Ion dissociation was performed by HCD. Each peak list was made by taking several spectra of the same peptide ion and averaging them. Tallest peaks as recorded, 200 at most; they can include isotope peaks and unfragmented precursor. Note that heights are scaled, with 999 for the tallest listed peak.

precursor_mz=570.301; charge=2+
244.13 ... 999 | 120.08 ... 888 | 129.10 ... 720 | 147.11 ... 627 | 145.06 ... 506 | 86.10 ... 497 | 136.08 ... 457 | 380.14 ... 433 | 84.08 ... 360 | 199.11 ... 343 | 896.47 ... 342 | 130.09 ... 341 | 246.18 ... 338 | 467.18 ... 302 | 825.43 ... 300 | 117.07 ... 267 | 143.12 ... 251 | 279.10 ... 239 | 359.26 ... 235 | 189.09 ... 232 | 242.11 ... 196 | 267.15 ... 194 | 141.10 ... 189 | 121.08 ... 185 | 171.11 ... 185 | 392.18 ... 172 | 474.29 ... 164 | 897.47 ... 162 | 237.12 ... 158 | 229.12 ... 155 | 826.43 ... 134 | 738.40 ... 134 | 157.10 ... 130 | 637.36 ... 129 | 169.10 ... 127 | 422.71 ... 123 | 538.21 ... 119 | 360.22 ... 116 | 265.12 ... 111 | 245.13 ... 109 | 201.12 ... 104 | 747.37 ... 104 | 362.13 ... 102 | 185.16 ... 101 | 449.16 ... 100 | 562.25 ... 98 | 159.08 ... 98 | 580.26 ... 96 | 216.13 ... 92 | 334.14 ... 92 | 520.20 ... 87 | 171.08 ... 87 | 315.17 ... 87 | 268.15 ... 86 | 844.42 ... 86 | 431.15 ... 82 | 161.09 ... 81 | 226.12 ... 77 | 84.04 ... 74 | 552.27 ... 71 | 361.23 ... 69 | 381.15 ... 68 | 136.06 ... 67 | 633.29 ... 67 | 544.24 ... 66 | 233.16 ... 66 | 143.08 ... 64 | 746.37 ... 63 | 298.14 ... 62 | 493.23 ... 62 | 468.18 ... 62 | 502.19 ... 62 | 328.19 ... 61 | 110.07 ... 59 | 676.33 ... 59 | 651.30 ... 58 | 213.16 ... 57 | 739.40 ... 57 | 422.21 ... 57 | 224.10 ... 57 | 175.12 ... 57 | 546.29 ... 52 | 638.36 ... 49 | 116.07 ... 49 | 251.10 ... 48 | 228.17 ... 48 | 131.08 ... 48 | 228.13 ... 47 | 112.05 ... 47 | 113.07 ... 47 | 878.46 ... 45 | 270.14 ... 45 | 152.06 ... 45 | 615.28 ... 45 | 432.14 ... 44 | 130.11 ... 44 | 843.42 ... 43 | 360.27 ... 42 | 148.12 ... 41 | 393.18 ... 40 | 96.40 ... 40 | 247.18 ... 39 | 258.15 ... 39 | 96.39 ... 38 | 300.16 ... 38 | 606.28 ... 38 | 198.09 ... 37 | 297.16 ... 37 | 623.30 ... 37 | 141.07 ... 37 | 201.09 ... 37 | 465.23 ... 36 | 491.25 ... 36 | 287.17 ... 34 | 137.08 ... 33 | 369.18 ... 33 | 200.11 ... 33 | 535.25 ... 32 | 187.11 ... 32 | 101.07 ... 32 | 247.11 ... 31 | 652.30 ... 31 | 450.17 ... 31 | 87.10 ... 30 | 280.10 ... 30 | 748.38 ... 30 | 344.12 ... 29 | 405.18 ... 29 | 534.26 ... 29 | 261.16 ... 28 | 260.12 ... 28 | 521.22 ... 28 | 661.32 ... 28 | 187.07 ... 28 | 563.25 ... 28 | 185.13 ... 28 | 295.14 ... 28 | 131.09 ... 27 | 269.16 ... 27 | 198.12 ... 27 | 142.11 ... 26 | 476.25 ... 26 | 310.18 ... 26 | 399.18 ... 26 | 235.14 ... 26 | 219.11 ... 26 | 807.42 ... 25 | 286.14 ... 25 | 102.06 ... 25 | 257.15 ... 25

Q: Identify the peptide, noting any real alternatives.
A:
1. SGVASTYDLVK: confident, 99%

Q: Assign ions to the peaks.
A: Imm-K-NH3 84.08, Imm-L/I 86.10, Imm-L/I 13C 87.10, a2 117.07, y1-H2O 129.10, y1-NH3 130.09, y1-H2O 13C 130.11, y1-NH3 13C 131.09, Imm-Y 136.08, Imm-Y 13C 137.08, b2 145.06, y1 147.11, y1 13C 148.12, a3 216.13, b3-H2O 226.12, GVA internal 228.13, y2-H2O 228.17, AST-H2O internal 242.11, b3 244.13, b3 13C 245.13, y2 246.18, y2 13C 247.18, VAS internal 258.15, AST internal 260.12, a4 287.17, b4-H2O 297.16, y5-H2O²⁺ 310.18, b4 315.17, DLV internal 328.19, y3 359.26, y3 13C 360.27, TYD-H2O internal 362.13, TYD internal 380.14, TYD internal 13C 381.15, YDL internal 392.18, YDL internal 13C 393.18, STYD internal 467.18, STYD internal 13C 468.18, y4 474.29, YDLV internal 491.25, TYDL internal 493.23, y5 637.36, y5 13C 638.36, y6 738.40, y6 13C 739.40, y7-H2O 807.42, y7 825.43, y7 13C 826.43, y8-H2O 878.46, y8 896.47, y8 13C 897.47

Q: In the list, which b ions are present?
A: b2, b3 and b4.

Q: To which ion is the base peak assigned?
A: Ion: b3. m/z: 244.13. Corresponds to the first 3 residues (SGV), charge 1+.

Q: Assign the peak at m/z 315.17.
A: m/z 315.17 is b4: the first 4 residues (SGVA), charge 1+.